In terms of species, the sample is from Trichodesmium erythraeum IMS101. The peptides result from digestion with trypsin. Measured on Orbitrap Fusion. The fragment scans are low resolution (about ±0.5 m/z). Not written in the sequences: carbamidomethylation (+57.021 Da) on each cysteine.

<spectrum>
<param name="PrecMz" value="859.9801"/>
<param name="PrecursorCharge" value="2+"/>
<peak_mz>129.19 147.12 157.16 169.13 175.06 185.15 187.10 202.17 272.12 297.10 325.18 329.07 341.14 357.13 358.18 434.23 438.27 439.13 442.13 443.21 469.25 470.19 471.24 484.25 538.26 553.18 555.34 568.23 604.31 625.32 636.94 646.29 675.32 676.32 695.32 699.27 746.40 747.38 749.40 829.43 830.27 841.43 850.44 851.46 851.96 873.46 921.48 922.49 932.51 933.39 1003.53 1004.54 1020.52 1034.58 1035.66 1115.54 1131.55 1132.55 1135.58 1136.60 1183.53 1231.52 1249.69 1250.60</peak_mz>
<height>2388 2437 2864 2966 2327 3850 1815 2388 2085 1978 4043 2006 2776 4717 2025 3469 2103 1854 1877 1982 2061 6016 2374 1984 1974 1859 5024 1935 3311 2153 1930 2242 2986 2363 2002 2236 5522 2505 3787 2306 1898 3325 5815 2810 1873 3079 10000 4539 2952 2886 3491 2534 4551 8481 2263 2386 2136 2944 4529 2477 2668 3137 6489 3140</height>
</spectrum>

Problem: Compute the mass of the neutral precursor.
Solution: Using (m/z − 1.00728) × 2, the mass is 1717.946 Da.

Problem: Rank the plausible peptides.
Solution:
  ALGDINTIATGHGPLLR, probability 0.99

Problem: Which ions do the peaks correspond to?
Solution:
y9 921.48
y10 1034.58
y12 1249.69
b5 470.19
y8 850.44
y5 555.34
b4 357.13
y9 iso1 922.49
y11 1135.58
b2 185.15
y7 749.40
y12 iso1 1250.60
y6-NH3 675.32
a2 or y1-H2O 157.16
y11 iso1 1136.60
b5 iso1 471.24
y1 175.06
y10 iso1 1035.66
y12^2+ 625.32
a4 329.07
y5-NH3 538.26
y11^2+ 568.23
a5 442.13

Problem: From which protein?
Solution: Flavin reductase-like, FMN-binding (Tery_0302, Q119P3), residues 225 to 241.

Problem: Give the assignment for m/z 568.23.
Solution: You are looking at y11^2+ at m/z 568.23, which corresponds to the last 11 residues (TIATGHGPLLR), charge 2+.